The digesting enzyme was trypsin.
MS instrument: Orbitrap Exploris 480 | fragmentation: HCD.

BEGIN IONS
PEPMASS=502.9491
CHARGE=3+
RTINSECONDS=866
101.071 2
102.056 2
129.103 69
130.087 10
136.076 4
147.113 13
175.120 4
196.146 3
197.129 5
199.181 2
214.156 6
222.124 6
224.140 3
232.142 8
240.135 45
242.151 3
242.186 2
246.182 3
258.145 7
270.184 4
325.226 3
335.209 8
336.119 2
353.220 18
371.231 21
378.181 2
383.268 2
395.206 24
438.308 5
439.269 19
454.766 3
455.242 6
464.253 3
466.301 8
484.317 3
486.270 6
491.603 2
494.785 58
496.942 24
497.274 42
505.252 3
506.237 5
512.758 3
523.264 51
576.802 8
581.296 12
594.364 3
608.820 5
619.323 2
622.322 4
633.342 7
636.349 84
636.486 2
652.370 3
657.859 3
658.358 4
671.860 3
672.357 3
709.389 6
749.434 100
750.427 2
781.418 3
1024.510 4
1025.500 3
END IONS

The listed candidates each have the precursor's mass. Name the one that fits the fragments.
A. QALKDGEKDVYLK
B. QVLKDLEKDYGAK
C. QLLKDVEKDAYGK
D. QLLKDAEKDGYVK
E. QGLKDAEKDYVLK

D: QLLKDAEKDGYVK. Count the b and y ions that match: 1 for A, 1 for B, 7 for C, 10 for D and 1 for E.

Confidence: 0.99
Fragment assignments: 101.071 [a1+] | 102.056 [imm. E] | 129.103 [y1-H2O+] | 130.087 [y1-NH3+] | 136.076 [imm. Y] | 147.113 [y1+] | 214.156 [a2+] | 224.140 [b2-H2O+] | 242.151 [b2+] | 246.182 [y2+] | 336.119 [internal DGY] | 454.766 [b8-H2O++] | 455.242 [y8++] | 466.301 [b4-NH3+] | 496.942 [parent-H2O+++] | 497.274 [parent-NH3+++] | 512.758 [y9++] | 576.802 [y10++] | 581.296 [y5+] | 622.322 [b11-H2O++] | 633.342 [y11++] | 652.370 [b6-NH3+] | 671.860 [b12-H2O++] | 672.357 [b12-NH3++] | 709.389 [y6+] | 781.418 [b7-NH3+] | 1024.510 [y9+]
Likely interfering peptide: EKLLQYGR (2+), giving 175.120 [y1+] | 232.142 [y2+] | 258.145 [b2+] | 371.231 [b3+] | 395.206 [y3+] | 484.317 [b4+] | 523.264 [y4+] | 636.349 [y5+] | 749.434 [y6+]